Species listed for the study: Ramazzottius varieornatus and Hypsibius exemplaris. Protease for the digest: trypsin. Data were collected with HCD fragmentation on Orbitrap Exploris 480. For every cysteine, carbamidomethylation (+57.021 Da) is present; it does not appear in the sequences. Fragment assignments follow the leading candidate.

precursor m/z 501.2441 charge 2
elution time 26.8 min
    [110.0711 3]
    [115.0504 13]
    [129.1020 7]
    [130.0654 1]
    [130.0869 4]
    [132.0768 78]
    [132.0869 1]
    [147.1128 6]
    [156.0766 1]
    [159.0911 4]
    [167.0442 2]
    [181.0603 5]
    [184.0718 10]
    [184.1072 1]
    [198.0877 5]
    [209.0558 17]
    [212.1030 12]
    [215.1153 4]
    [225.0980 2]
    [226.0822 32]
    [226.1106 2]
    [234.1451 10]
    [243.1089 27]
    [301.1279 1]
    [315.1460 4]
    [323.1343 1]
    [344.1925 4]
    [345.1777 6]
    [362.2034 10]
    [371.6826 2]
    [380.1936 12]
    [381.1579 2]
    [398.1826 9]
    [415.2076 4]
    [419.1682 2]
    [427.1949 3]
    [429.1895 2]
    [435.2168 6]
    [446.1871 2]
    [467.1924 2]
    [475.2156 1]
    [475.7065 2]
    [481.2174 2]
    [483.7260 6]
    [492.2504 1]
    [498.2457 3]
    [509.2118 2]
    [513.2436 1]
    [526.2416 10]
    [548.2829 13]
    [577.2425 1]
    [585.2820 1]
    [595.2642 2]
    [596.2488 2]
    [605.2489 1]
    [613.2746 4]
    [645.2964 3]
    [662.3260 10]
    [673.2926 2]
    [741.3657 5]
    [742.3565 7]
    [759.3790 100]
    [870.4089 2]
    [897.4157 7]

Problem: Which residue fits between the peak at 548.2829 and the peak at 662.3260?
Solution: Measured gap 114.0431 versus residue mass 114.0429: a match to asparagine (N).

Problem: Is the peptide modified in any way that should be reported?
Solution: No, none to report.

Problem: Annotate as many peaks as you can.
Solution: 129.1020 [y1-H2O] | 130.0869 [y1-NH3] | 147.1128 [y1] | 159.0911 [imm W] | 184.1072 [internal PN-CO] | 212.1030 [internal PN] | 215.1153 [a2] | 225.0980 [b2-H2O] | 226.0822 [b2-NH3] | 234.1451 [y2] | 243.1089 [b2] | 301.1279 [internal NW] | 315.1460 [internal WQ] | 323.1343 [b3-NH3] | 344.1925 [y3-H2O] | 345.1777 [y3-NH3] | 362.2034 [y3] | 371.6826 [y6-NH3++] | 380.1936 [y6++] | 398.1826 [internal PNW] | 429.1895 [internal NWQ] | 435.2168 [y7-H2O++] | 526.2416 [internal QPNW] | 548.2829 [y4] | 613.2746 [internal PNWQS] | 645.2964 [y5-NH3] | 662.3260 [y5] | 741.3657 [y6-H2O] | 742.3565 [y6-NH3] | 759.3790 [y6] | 870.4089 [y7-NH3]

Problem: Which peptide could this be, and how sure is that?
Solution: NQPNWQSK 0.99